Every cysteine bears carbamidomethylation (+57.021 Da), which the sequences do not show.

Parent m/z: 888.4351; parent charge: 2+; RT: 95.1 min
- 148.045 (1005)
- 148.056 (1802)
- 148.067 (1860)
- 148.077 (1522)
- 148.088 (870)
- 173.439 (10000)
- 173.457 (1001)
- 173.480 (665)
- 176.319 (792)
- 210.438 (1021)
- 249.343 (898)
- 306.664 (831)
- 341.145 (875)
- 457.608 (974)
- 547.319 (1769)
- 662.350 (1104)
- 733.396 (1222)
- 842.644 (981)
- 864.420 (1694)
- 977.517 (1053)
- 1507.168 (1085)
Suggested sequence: VSPQDANSLMAN(+0.98)GTLTR (90%)
Modifications: deamidation on N12; Theoretical neutral mass: 1774.8520 Da; Precursor mass error: +2.1 ppm; Explained intensity: 23%; Backbone bonds with an ion: 5 of 16
Peak annotations: 547.319 (y5) | 662.350 (y6) | 733.396 (y7) | 864.420 (y8) | 977.517 (y9) | 341.145 (internal-PQD)

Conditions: The origin of the sample is Mus musculus. Sample details: material: testis lysate; treatment: SLX/SLXL1 antibody immunoprecipitation. The protein sample was treated with trypsin for digestion. Fragmented by HCD.